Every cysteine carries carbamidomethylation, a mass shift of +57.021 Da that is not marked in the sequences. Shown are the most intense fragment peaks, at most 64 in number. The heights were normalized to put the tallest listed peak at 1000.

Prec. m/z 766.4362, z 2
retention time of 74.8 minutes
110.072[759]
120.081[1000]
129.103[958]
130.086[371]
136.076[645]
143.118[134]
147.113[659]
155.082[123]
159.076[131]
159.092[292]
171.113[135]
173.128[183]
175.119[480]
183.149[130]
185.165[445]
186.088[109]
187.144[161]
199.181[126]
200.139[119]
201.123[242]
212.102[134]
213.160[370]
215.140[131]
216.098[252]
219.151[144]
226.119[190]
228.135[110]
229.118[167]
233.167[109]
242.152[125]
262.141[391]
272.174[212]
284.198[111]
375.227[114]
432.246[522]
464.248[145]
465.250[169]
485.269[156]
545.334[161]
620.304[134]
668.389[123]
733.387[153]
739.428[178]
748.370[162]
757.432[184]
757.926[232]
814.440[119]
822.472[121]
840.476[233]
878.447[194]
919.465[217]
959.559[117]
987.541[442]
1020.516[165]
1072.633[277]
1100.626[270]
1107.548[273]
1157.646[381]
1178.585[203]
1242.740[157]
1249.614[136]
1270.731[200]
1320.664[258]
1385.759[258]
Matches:
1. RQNIGVATFIGLDK: very strong, 99%
Chemical formula: C68H114N20O20; Precursor mass error: +3.9 ppm; Matched intensity: 46%; Cleavages seen: 8 of 13; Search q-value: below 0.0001; Organism: Homo sapiens; Stretches of unproven order: R1-V6
Marked peaks: imm. F = 120.081; y1-H2O = 129.103; y1-NH3 = 130.086; y1 = 147.113; int(GVA) = 228.135; y2 = 262.141; int(IGL) = 284.198; y3 = 375.227; y4 = 432.246; b9-H2O²⁺ = 485.269; y5 = 545.334; b6 = 668.389; b7 = 739.428; prec-H2O²⁺ = 757.432; prec-NH3²⁺ = 757.926; b8 = 840.476; b9 = 987.541; a10 = 1072.633; b10 = 1100.626; b11 = 1157.646; a12 = 1242.740; b12 = 1270.731; b13 = 1385.759

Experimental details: The analysed material came from Homo sapiens. Experimental condition: material: anti-Flag immunoprecipitate from whole-cell lysate; extract: Flag affinity pull-down, SDS-PAGE gel bands. Enzyme used for proteolysis: trypsin. The instrument was Q Exactive HF, and the fragmentation method was HCD.